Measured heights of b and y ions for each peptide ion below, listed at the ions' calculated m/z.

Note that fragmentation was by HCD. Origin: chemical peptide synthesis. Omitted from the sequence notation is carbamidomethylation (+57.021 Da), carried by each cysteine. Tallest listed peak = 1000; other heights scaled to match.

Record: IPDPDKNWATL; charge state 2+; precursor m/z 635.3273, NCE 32
[
m/z:132.102; i:138; annotation:y1
m/z:211.144; i:178; annotation:b2
m/z:233.150; i:733; annotation:y2
m/z:304.187; i:34; annotation:y3
m/z:326.171; i:299; annotation:b3
m/z:472.745; i:404; annotation:y8++
m/z:483.738; i:45; annotation:b8++
m/z:519.256; i:93; annotation:b9++
m/z:530.259; i:34; annotation:y9++
m/z:538.251; i:65; annotation:b5
m/z:569.780; i:308; annotation:b10++
m/z:578.785; i:573; annotation:y10++
m/z:604.309; i:24; annotation:y5
m/z:666.346; i:71; annotation:b6
m/z:732.404; i:66; annotation:y6
m/z:780.389; i:50; annotation:b7
m/z:847.431; i:69; annotation:y7
m/z:944.484; i:1000; annotation:y8
m/z:966.468; i:100; annotation:b8
m/z:1037.505; i:302; annotation:b9
m/z:1059.510; i:274; annotation:y9
m/z:1138.553; i:65; annotation:b10
m/z:1156.563; i:195; annotation:y10
]

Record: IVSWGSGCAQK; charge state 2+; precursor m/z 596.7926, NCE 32
[
m/z:147.113; i:117; annotation:y1
m/z:213.160; i:513; annotation:b2
m/z:275.171; i:37; annotation:y2
m/z:300.192; i:143; annotation:b3
m/z:346.208; i:50; annotation:y3
m/z:447.200; i:47; annotation:y8++
m/z:490.716; i:25; annotation:y9++
m/z:506.239; i:69; annotation:y4
m/z:563.261; i:106; annotation:y5
m/z:650.293; i:159; annotation:y6
m/z:687.346; i:30; annotation:b7
m/z:707.314; i:822; annotation:y7
m/z:893.393; i:231; annotation:y8
m/z:980.425; i:1000; annotation:y9
m/z:1079.494; i:89; annotation:y10
]

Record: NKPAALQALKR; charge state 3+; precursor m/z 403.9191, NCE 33
[
m/z:175.119; i:539; annotation:y1
m/z:208.653; i:52; annotation:y3++
m/z:243.145; i:100; annotation:b2
m/z:244.171; i:55; annotation:y4++
m/z:303.214; i:172; annotation:y2
m/z:308.200; i:51; annotation:y5++
m/z:364.742; i:93; annotation:y6++
m/z:400.261; i:120; annotation:y7++
m/z:411.235; i:61; annotation:b4
m/z:416.298; i:258; annotation:y3
m/z:435.780; i:256; annotation:y8++
m/z:482.272; i:267; annotation:b5
m/z:484.306; i:1000; annotation:y9++
m/z:487.335; i:691; annotation:y4
m/z:548.353; i:43; annotation:y10++
m/z:595.356; i:74; annotation:b6
m/z:615.394; i:677; annotation:y5
m/z:728.478; i:393; annotation:y6
m/z:799.515; i:575; annotation:y7
m/z:870.552; i:446; annotation:y8
]

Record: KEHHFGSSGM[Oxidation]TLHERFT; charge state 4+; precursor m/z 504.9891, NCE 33
[
m/z:120.066; i:1000; annotation:y1
m/z:258.145; i:35; annotation:b2
m/z:266.635; i:84; annotation:b4++
m/z:267.134; i:43; annotation:y2
m/z:340.169; i:104; annotation:b5++
m/z:345.172; i:346; annotation:y5++
m/z:372.163; i:41; annotation:b10+++
m/z:395.204; i:228; annotation:b3
m/z:401.714; i:38; annotation:y6++
m/z:452.238; i:60; annotation:y7++
m/z:455.712; i:57; annotation:b8++
m/z:484.223; i:142; annotation:b9++
m/z:532.263; i:232; annotation:b4
m/z:541.584; i:77; annotation:y14+++
m/z:552.278; i:420; annotation:y4
m/z:554.266; i:140; annotation:y9++
m/z:557.740; i:68; annotation:b10++
m/z:587.271; i:168; annotation:y15+++
m/z:597.782; i:90; annotation:y10++
m/z:630.285; i:60; annotation:y16+++
m/z:641.298; i:123; annotation:y11++
m/z:669.809; i:379; annotation:y12++
m/z:689.337; i:766; annotation:y5
m/z:743.343; i:188; annotation:y13++
m/z:802.421; i:119; annotation:y6
m/z:811.873; i:68; annotation:y14++
m/z:903.468; i:117; annotation:y7
m/z:910.417; i:84; annotation:b8
]

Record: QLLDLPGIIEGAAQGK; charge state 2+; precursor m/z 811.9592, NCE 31
[
m/z:147.113; i:22; annotation:y1
m/z:204.134; i:39; annotation:y2
m/z:242.150; i:319; annotation:b2
m/z:332.193; i:30; annotation:y3
m/z:355.234; i:87; annotation:b3
m/z:403.230; i:65; annotation:y4
m/z:470.261; i:355; annotation:b4
m/z:474.267; i:23; annotation:y5
m/z:520.790; i:103; annotation:y11++
m/z:531.289; i:112; annotation:y6
m/z:577.332; i:37; annotation:y12++
m/z:583.345; i:133; annotation:b5
m/z:660.331; i:94; annotation:y7
m/z:737.419; i:12; annotation:b7
m/z:773.415; i:113; annotation:y8
m/z:850.503; i:18; annotation:b8
m/z:886.499; i:26; annotation:y9
m/z:943.521; i:75; annotation:y10
m/z:1040.573; i:1000; annotation:y11
m/z:1153.658; i:89; annotation:y12
m/z:1268.684; i:150; annotation:y13
m/z:1381.769; i:22; annotation:y14
]

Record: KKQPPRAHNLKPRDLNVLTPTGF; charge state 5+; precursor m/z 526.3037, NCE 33
[
m/z:129.102; i:234; annotation:b2++
m/z:166.086; i:1000; annotation:y1
m/z:223.108; i:633; annotation:y2
m/z:257.197; i:72; annotation:b2
m/z:315.191; i:2; annotation:b8+++
m/z:324.155; i:23; annotation:y3
m/z:353.205; i:16; annotation:b9+++
m/z:368.235; i:33; annotation:b6++
m/z:385.256; i:76; annotation:b3
m/z:390.900; i:6; annotation:b10+++
m/z:421.208; i:41; annotation:y4
m/z:433.598; i:17; annotation:b11+++
m/z:472.283; i:23; annotation:b8++
m/z:529.304; i:24; annotation:b9++
m/z:556.325; i:8; annotation:b14+++
m/z:585.846; i:38; annotation:b10++
m/z:594.020; i:6; annotation:b15+++
m/z:632.034; i:285; annotation:b16+++
m/z:649.894; i:25; annotation:b11++
m/z:665.057; i:494; annotation:b17+++
m/z:698.420; i:11; annotation:b12++
m/z:702.752; i:250; annotation:b18+++
m/z:736.434; i:162; annotation:b19+++
m/z:833.984; i:7; annotation:b14++
m/z:890.526; i:16; annotation:b15++
m/z:947.548; i:53; annotation:b16++
m/z:997.082; i:86; annotation:b17++
m/z:1053.624; i:31; annotation:b18++
]

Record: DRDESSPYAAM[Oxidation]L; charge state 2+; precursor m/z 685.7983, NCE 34
[
m/z:132.102; i:48; annotation:y1
m/z:272.135; i:71; annotation:b2
m/z:279.137; i:1000; annotation:y2
m/z:345.638; i:13; annotation:b6++
m/z:350.174; i:286; annotation:y3
m/z:387.162; i:113; annotation:b3
m/z:394.164; i:459; annotation:b7++
m/z:421.212; i:96; annotation:y4
m/z:475.696; i:252; annotation:b8++
m/z:511.215; i:485; annotation:b9++
m/z:516.205; i:142; annotation:b4
m/z:546.733; i:136; annotation:b10++
m/z:603.237; i:119; annotation:b5
m/z:681.328; i:130; annotation:y6
m/z:690.269; i:696; annotation:b6
m/z:787.322; i:53; annotation:b7
m/z:950.385; i:888; annotation:b8
m/z:1021.422; i:905; annotation:b9
m/z:1092.459; i:982; annotation:b10
m/z:1239.495; i:80; annotation:b11
]

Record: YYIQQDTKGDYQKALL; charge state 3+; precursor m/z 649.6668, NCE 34
[
m/z:132.102; i:357; annotation:y1
m/z:245.186; i:286; annotation:y2
m/z:327.134; i:1000; annotation:b2
m/z:440.218; i:103; annotation:b3
m/z:444.318; i:258; annotation:y4
m/z:518.295; i:209; annotation:y9++
m/z:568.277; i:84; annotation:b4
m/z:568.819; i:80; annotation:y10++
m/z:626.333; i:76; annotation:y11++
m/z:690.362; i:134; annotation:y12++
m/z:735.440; i:87; annotation:y6
m/z:754.391; i:84; annotation:y13++
m/z:810.933; i:135; annotation:y14++
m/z:892.465; i:160; annotation:y15++
m/z:907.488; i:110; annotation:y8
m/z:1035.583; i:80; annotation:y9
m/z:1251.658; i:71; annotation:y11
]

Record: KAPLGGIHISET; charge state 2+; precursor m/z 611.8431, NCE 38
[
m/z:120.066; i:397; annotation:y1
m/z:200.139; i:810; annotation:b2
m/z:249.108; i:110; annotation:y2
m/z:297.192; i:87; annotation:b3
m/z:336.140; i:144; annotation:y3
m/z:387.735; i:807; annotation:b8++
m/z:410.276; i:839; annotation:b4
m/z:449.224; i:196; annotation:y4
m/z:487.793; i:63; annotation:b10++
m/z:512.277; i:419; annotation:y10++
m/z:524.319; i:64; annotation:b6
m/z:586.283; i:978; annotation:y5
m/z:637.403; i:660; annotation:b7
m/z:774.462; i:687; annotation:b8
m/z:813.410; i:1000; annotation:y8
m/z:887.546; i:124; annotation:b9
m/z:926.494; i:538; annotation:y9
m/z:1023.547; i:641; annotation:y10
m/z:1094.584; i:185; annotation:y11
]

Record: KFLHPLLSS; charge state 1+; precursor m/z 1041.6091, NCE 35
[
m/z:193.082; i:21; annotation:y2
m/z:276.171; i:23; annotation:b2
m/z:306.166; i:51; annotation:y3
m/z:389.255; i:76; annotation:b3
m/z:419.250; i:11; annotation:y4
m/z:516.303; i:222; annotation:y5
m/z:526.314; i:1000; annotation:b4
m/z:623.366; i:41; annotation:b5
m/z:653.362; i:93; annotation:y6
m/z:736.450; i:96; annotation:b6
m/z:766.446; i:25; annotation:y7
m/z:849.535; i:136; annotation:b7
m/z:913.514; i:15; annotation:y8
m/z:936.567; i:45; annotation:b8
]

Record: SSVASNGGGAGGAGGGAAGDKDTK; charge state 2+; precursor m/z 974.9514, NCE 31
[
m/z:248.160; i:1000; annotation:y2
m/z:274.140; i:511; annotation:b3
m/z:491.282; i:610; annotation:y4
m/z:663.331; i:402; annotation:y6
m/z:734.368; i:493; annotation:y7
m/z:802.867; i:782; annotation:y20++
m/z:838.385; i:793; annotation:y21++
m/z:887.919; i:433; annotation:y22++
m/z:919.448; i:422; annotation:y10
m/z:976.469; i:963; annotation:y11
m/z:1047.506; i:454; annotation:y12
m/z:1104.528; i:528; annotation:y13
m/z:1161.549; i:970; annotation:y14
m/z:1346.630; i:592; annotation:y17
m/z:1403.651; i:933; annotation:y18
m/z:1517.694; i:396; annotation:y19
m/z:1604.726; i:485; annotation:y20
m/z:1701.742; i:444; annotation:b22
]